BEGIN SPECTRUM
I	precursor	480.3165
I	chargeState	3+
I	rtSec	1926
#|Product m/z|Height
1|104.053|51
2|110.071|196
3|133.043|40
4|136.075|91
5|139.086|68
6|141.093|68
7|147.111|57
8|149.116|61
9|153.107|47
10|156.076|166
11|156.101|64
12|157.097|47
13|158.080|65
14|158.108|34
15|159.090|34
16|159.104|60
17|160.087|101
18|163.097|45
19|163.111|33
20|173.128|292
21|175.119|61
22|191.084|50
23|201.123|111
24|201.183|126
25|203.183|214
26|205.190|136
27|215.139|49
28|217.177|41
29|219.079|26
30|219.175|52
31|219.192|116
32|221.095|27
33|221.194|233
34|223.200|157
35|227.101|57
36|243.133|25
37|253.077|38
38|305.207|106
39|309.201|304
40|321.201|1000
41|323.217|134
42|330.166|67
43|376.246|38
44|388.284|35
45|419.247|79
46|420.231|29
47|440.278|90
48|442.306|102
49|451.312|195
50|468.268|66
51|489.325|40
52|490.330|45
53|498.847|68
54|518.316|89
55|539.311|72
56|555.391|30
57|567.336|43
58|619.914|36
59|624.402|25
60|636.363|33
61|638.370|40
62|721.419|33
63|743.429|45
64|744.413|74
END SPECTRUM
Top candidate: LSELIK[iTRAQ8plex]K[iTRAQ8plex], 0.75
Measured neutral mass: 1437.928 Da
Explained peaks:
y_1+ +K[iTRAQ8plex]: 451.312
y_2++ +K[iTRAQ8plex]: 442.306
y_3++ +I: 498.847
y_4++ +L: 555.391
y_5++ +E: 619.914
b_2+ +LS: 201.123
b_3+ +E: 330.166
y_3-NH3++: 490.330
a_2+: 173.128
tag ion: 305.207

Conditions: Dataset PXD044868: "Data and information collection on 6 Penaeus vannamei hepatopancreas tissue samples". Sample: Penaeus vannamei. Recorded for this sample: material: hepatopancreas; treatment: white spot syndrome virus infection; time: 12 h post infection. The proteins underwent trypsin digestion. MS instrument: Q Exactive HF.